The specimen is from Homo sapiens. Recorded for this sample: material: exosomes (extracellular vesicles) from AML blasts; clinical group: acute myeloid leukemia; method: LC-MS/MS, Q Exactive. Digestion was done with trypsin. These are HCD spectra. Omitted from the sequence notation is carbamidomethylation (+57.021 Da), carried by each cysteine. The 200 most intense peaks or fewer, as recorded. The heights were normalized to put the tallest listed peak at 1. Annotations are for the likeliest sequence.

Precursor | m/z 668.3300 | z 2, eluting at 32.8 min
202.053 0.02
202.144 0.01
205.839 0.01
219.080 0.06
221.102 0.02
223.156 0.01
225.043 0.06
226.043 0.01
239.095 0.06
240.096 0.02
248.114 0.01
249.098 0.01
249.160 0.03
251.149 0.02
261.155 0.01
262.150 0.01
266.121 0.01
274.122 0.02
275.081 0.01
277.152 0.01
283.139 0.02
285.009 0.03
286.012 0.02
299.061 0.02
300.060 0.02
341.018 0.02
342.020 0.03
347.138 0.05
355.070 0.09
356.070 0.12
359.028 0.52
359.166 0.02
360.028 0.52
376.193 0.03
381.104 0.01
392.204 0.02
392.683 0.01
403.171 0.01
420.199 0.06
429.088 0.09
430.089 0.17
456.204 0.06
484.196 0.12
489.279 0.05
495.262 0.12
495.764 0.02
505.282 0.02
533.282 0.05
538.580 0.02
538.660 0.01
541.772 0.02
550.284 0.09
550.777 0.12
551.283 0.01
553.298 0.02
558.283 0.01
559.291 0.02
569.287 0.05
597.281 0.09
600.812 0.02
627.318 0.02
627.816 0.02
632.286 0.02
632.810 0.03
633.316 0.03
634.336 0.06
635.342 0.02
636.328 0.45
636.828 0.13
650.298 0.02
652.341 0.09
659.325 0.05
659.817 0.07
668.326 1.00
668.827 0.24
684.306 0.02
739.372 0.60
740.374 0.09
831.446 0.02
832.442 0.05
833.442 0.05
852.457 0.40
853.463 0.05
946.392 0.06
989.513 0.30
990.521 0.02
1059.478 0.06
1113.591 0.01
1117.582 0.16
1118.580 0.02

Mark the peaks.
262.150 -> y2+, 376.193 -> y3+, 489.279 -> y4+, 652.341 -> y5+, 739.372 -> y6+, 852.457 -> y7+, 989.513 -> y8+, 495.262 -> y8++, 1117.582 -> y9+, 559.291 -> y9++, 632.810 -> y10++, 219.080 -> b2+, 347.138 -> b3+, 484.196 -> b4+, 597.281 -> b5+, 359.166 -> y3-NH3+, 634.336 -> y5-H2O+, 550.284 -> y9-H2O++, 550.777 -> y9-NH3++, 600.812 -> y10-CH4SO++, 283.139 -> b3-CH4SO+, 420.199 -> b4-CH4SO+, 533.282 -> b5-CH4SO+, 456.204 -> a4+, 569.287 -> a5+, 636.328 -> p-CH4SO++, 659.325 -> p-H2O++, 659.817 -> p-NH3++, 668.326 -> p++, 223.156 -> internal HI-CO, 249.160 -> internal YL-CO, 251.149 -> internal HI, 277.152 -> internal YL, 495.764 -> y8++ M+1, 551.283 -> y9-NH3++ M+1, 633.316 -> y10++ M+1, 635.342 -> y5-H2O+ M+1, 636.828 -> p-CH4SO++ M+1, 668.827 -> p++ M+1, 740.374 -> y6+ M+1, 853.463 -> y7+ M+1, 990.521 -> y8+ M+1, 1118.580 -> y9+ M+1

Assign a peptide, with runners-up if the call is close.
AM(+15.99)QHISYLNSR [99%]

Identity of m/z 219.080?
For m/z 219.080, the assignment is b2+: the first 2 residues (AM), charge 1+.